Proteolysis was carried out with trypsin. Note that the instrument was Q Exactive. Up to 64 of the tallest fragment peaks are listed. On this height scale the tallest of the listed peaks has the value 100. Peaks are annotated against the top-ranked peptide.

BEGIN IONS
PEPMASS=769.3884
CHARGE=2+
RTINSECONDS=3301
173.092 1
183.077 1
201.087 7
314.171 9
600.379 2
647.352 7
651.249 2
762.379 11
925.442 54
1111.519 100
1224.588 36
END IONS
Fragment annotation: 1111.52 is y8, 925.44 is y7, 762.38 is y6, 314.17 is b3, 647.35 is y5, 201.09 is b2, 183.08 is b2-H2O, 173.09 is a2
Sequence: EAIIWYDNC(cam)LLK
How sure: secure, 99%
Other possibilities: nothing close
Mass error: -1.6 ppm; Residues the ladder does not order: E1-A2, N8-K12